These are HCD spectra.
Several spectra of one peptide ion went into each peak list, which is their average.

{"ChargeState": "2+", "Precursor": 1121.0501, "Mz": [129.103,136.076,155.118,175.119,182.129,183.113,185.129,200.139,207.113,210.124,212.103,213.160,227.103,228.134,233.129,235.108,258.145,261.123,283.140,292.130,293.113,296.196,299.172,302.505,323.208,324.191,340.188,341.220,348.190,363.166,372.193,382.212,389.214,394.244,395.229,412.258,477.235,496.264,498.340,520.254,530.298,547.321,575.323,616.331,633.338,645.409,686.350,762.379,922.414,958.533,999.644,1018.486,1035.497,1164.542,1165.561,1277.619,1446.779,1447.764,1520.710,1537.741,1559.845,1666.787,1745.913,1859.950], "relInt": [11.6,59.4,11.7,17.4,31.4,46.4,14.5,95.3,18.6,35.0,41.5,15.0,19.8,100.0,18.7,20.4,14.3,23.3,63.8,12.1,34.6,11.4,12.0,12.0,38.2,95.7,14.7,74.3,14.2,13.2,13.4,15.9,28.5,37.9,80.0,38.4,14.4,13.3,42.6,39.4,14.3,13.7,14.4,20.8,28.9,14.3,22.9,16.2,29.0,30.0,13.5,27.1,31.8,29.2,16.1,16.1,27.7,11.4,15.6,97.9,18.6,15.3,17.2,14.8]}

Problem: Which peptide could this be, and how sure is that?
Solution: QVLAYEPYLELC[+57.0215]EIMNQK
Posterior probability: 99%
Lower-ranked matches: none found

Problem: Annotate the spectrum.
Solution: 129.103 = y1-H2O; 136.076 = imm Y; 185.129 = internal LA; 200.139 = a2; 207.113 = internal AY-CO; 210.124 = b2-H2O; 213.160 = internal VL; 227.103 = internal EP; 228.134 = b2; 233.129 = internal PY-CO; 235.108 = internal AY; 258.145 = y2-NH3; 261.123 = internal PY; 293.113 = internal YE; 323.208 = b3-H2O; 324.191 = b3-NH3; 341.220 = b3; 348.190 = internal LAY; 372.193 = y3-NH3; 389.214 = y3; 394.244 = b4-H2O; 395.229 = b4-NH3; 412.258 = b4; 477.235 = internal LAYE; 520.254 = y4; 547.321 = a5; 575.323 = b5; 616.331 = internal PYLEL; 633.338 = y5; 686.350 = b6-H2O; 762.379 = y6; 922.414 = y7; 1035.497 = y8; 1164.542 = y9; 1165.561 = y9 M+1; 1277.619 = y10; 1520.710 = y12-NH3; 1537.741 = y12; 1666.787 = y13

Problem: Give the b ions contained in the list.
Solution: b2, b3, b4 and b5.

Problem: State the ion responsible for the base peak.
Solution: m/z 228.134 corresponds to b2, i.e. the first 2 residues (QV), charge 1+.

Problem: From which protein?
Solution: 4-aminobutyrate aminotransferase GabT (gabT, P22256), residues 79 to 96.

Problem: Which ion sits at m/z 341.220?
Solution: The ion b3 accounts for m/z 341.220: the first 3 residues (QVL), charge 1+.